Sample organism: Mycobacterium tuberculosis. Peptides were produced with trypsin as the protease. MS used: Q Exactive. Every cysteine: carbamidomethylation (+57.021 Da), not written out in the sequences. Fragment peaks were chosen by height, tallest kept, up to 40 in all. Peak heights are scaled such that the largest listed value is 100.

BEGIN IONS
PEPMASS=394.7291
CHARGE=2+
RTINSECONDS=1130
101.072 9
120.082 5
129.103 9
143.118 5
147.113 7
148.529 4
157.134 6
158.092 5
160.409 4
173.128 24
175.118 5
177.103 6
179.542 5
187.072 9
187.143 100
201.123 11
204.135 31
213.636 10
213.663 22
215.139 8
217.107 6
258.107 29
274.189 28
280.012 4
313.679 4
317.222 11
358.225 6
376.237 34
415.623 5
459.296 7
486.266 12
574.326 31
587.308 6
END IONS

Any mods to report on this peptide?
Modifications to report: none.

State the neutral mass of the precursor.
First m/z − 1.00728, then × 2: 787.444 Da.

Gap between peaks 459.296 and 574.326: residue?
For a gap of 115.030, the match is aspartate (D), with residue mass 115.027.

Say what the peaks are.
{"147.113": "y1 +K", "204.135": "y2 +G", "317.222": "y3 +I", "459.296": "y5 +AA", "574.326": "y6 +D", "215.139": "b2 +TL", "129.103": "y1-H2O", "187.143": "a2", "187.072": "int(DA)"}

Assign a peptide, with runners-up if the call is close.
TLDAAIGK
Chance of being right: 99%

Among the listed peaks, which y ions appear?
y1, y2, y3, y5 and y6.